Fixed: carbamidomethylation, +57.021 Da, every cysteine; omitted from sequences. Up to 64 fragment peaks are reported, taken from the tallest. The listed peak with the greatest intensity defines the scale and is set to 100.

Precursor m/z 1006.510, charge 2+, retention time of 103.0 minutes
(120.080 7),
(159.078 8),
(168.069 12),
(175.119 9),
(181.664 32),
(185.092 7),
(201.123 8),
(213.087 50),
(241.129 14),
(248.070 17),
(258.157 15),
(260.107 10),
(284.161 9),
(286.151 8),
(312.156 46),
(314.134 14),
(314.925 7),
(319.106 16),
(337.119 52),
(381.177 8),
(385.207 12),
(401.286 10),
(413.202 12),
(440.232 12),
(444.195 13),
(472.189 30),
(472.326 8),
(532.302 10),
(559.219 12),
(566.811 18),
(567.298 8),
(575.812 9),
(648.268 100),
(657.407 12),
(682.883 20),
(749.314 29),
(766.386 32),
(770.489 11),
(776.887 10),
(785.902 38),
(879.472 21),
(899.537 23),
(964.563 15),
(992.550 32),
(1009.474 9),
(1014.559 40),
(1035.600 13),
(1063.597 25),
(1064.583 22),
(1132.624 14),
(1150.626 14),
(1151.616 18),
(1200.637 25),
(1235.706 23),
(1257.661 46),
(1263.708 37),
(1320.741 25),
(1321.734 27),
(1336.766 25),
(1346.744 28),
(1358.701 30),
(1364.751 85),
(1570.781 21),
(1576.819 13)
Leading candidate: TRPGPAADIIASLTPDVCSA
ID confidence: firm
Monoisotopic mass: 2011.0044 Da | Intensity explained: 63% | Bond coverage: 9 of 19 | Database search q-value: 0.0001 | Protein: Probable nitronate monooxygenase (Rv2781c, I6X5C5) | Neutral mass: 2011.005 Da | Residues the ladder does not order: T1-R2, P3-D8, P15-V17, C18-A20
Fragment matches:
| m/z | ion |
|---|---|
| 159.078 | y2-H2O |
| 185.092 | int(PD-CO) |
| 201.123 | int(SL) |
| 213.087 | int(PD) |
| 241.129 | b2-NH3 |
| 248.070 | int(CS) |
| 258.157 | b2 |
| 260.107 | int(VC) |
| 312.156 | int(PDV) |
| 314.134 | int(TPD) |
| 319.106 | y3-H2O |
| 337.119 | y3 |
| 413.202 | int(TPDV) |
| 472.189 | int(PDVC) |
| 532.302 | b11²⁺ |
| 559.219 | int(PDVCS) |
| 566.811 | b12-H2O²⁺ |
| 567.298 | b12-NH3²⁺ |
| 575.812 | b12²⁺ |
| 648.268 | y6 |
| 682.883 | b14²⁺ |
| 749.314 | y7 |
| 766.386 | b8 |
| 879.472 | b9 |
| 964.563 | a10 |
| 992.550 | b10 |
| 1035.600 | a11 |
| 1063.597 | b11 |
| 1132.624 | b12-H2O |
| 1150.626 | b12 |
| 1235.706 | a13 |
| 1263.708 | b13 |
| 1336.766 | a14 |
| 1346.744 | b14-H2O |
| 1364.751 | b14 |

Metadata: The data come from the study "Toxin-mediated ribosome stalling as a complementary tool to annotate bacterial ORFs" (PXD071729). The biological material was derived from Mycobacterium tuberculosis H37Rv. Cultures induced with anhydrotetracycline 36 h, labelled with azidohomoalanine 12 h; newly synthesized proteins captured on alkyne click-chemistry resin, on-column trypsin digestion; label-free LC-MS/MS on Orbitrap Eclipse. The sample was digested using trypsin. Data were collected on Orbitrap Eclipse.